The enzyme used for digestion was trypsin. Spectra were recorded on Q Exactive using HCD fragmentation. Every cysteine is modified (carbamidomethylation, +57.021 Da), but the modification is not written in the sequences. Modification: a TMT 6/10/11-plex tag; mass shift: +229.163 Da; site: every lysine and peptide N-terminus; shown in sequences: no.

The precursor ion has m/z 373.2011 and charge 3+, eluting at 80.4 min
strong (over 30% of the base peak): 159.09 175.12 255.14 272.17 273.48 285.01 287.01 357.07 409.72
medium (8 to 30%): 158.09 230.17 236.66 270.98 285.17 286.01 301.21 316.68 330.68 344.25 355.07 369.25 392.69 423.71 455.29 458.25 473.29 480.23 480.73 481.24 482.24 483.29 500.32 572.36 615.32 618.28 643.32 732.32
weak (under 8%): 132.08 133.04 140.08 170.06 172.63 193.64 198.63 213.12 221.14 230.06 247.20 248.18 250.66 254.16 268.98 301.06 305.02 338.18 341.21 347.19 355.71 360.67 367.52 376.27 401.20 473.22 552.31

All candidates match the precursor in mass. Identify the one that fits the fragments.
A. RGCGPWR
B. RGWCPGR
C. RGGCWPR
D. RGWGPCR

The peptide is RGGCWPR (C). Match counts for b and y ions: 5 for A, 3 for B, 10 for C and 3 for D.

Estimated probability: 95%
Annotation: {"133.04": "C(cam) immonium", "158.09": "y1-NH3", "159.09": "W immonium", "175.12": "y1", "193.64": "b1(2+)", "230.17": "intact tag", "250.66": "b3(2+)", "254.16": "y2-H2O", "255.14": "y2-NH3", "272.17": "y2", "330.68": "b4(2+)", "367.52": "parent-NH3(3+)", "423.71": "b5(2+)", "458.25": "y3", "483.29": "b3-NH3", "500.32": "b3", "618.28": "y4", "643.32": "b4-NH3", "732.32": "y6"}